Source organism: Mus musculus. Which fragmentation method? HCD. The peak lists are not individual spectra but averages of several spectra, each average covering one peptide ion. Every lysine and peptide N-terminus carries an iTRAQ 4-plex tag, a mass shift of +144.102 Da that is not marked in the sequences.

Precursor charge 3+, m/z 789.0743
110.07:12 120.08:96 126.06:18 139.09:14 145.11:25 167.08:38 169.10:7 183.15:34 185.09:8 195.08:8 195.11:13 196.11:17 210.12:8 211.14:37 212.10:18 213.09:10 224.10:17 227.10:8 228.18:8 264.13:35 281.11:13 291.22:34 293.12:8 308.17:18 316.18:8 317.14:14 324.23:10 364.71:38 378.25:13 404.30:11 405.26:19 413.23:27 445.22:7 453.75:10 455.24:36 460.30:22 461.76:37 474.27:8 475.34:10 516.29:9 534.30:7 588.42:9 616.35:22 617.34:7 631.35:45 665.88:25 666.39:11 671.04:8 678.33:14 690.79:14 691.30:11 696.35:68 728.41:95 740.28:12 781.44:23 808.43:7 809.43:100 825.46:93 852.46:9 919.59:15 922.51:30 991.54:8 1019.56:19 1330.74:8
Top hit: YFPSGIPLLSGS[+79.9663]PPPPENK
Estimated confidence: 70%
Other contenders: YFPSGIPLLS[+79.9663]GSPPPPENK (prob. 30%)
Same sequence; the site is what is uncertain.
From protein: Centrosomal protein of 164 kDa (Cep164, Q5DU05)
Residues: 1346-1364
Peak assignments (best match): 809.43 is b6; 120.08 is imm F; 728.41 is y5; 825.46 is y6; 696.35 is b5; 631.35 is y4; 364.71 is y5^2+; 167.08 is PS-H2O internal; 461.76 is y7^2+; 211.14 is IP internal; 455.24 is b2; 183.15 is IP-CO internal; 291.22 is y1; 922.51 is y7; 413.23 is y6^2+; 145.11 is intact tag; 781.44 is a6; 405.26 is y2; 1019.56 is b8; 308.17 is b1; 678.33 is b5-H2O; 195.11 is PP internal; 324.23 is IPL internal; 516.29 is y3-H2O; 316.18 is y4^2+; 991.54 is y8-H3PO4; 185.09 is PS internal; 227.10 is PE internal; 808.43 is y6-NH3; 534.30 is y3